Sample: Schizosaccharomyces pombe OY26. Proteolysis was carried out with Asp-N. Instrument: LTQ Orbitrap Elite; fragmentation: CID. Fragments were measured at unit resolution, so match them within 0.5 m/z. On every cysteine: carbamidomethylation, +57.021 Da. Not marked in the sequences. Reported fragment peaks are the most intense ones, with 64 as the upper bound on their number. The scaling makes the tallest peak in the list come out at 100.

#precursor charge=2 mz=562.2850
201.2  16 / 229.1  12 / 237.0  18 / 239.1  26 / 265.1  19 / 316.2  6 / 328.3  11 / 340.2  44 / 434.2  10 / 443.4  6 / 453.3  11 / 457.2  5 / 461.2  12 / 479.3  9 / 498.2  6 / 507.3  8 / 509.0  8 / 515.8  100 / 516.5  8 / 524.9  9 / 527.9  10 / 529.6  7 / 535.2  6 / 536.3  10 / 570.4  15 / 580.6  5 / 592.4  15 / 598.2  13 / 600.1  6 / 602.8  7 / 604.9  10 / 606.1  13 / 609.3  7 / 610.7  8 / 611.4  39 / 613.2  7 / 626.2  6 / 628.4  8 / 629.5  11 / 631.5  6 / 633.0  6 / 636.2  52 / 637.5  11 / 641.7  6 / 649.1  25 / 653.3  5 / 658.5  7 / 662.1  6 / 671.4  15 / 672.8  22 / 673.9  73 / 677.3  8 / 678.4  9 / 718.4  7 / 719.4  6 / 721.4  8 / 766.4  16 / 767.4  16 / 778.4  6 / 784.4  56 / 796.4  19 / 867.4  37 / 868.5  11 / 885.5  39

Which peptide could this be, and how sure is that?
#1 DLVNQTITYG (99%)

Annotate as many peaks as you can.
784.4  b_7
340.2  y_3
885.5  b_8
867.4  b_8-H2O
239.1  y_2
796.4  y_7
766.4  b_7-H2O
201.2  a_2
671.4  b_6
570.4  b_5
229.1  b_2
453.3  y_4
328.3  b_3
536.3  y_5-H2O
778.4  y_7-H2O
653.3  b_6-H2O

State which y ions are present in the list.
y2, y3, y4 and y7.

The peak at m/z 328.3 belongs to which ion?
The peak at m/z 328.3 is the ion b_3, which here means the first 3 residues (DLV), charge 1+.